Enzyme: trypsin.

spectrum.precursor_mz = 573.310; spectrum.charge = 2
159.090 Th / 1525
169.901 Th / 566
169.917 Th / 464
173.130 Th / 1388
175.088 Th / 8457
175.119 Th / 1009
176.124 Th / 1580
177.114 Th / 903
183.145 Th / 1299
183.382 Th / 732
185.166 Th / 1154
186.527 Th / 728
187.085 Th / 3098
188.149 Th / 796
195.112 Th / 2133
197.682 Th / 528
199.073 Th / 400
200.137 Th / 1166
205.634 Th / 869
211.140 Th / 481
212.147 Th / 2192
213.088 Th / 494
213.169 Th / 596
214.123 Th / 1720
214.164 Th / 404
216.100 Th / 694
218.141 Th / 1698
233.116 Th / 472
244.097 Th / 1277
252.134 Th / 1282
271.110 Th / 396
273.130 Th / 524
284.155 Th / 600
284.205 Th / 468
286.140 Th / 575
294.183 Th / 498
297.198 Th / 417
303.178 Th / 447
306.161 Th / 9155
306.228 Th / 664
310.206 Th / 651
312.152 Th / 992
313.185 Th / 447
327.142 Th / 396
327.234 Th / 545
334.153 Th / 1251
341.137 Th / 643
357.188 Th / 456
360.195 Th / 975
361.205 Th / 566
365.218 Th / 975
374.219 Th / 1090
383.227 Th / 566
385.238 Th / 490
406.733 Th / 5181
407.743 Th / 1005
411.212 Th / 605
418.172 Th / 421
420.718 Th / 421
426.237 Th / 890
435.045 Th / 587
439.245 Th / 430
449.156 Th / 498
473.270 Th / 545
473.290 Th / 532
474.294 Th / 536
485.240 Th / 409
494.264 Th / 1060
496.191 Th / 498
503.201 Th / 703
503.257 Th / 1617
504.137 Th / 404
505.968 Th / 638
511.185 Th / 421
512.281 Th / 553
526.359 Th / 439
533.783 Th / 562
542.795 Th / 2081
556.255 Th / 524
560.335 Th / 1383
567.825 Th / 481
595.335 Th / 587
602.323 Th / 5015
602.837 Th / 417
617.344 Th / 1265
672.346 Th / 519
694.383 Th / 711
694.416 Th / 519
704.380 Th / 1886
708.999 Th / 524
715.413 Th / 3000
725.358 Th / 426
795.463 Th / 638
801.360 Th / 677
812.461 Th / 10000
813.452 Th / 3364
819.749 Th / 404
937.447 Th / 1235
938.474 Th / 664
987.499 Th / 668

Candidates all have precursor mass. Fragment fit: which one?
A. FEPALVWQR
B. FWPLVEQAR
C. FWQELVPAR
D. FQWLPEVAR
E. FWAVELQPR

Chosen: B (FWPLVEQAR).

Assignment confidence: 99%
Matched peaks:
y7	812.461
a2	306.161
y7^2+	406.733
y5	602.323
y6	715.413
y4	503.257
imm W	159.090
y4^2+	252.134
b2	334.153
y3	374.219
y1	175.119
y3-17	357.188
y4-18	485.240